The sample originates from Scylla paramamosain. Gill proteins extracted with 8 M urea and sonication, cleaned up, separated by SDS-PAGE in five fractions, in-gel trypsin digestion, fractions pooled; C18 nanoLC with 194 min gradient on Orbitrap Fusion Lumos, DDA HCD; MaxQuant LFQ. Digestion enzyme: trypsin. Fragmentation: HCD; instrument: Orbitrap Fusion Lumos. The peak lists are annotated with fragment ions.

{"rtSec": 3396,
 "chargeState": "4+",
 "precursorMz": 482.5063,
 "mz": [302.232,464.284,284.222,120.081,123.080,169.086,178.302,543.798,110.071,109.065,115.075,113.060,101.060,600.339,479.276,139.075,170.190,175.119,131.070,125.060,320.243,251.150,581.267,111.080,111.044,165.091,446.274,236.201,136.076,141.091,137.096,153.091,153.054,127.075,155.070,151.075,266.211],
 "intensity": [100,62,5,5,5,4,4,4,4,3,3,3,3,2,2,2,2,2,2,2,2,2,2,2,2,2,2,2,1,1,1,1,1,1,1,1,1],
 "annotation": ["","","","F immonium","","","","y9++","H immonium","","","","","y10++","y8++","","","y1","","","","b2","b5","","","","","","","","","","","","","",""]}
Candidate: LHTNDFLEAIREELAR 0.90
Theoretical neutral mass: 1925.9959 Da; Matched intensity: 9%; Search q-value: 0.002; Protein: Isocitrate dehydrogenase [NADP] (O3P69_013028, A0AAW0TS96); Protein positions: 432-447; Observed mass: 1925.996 Da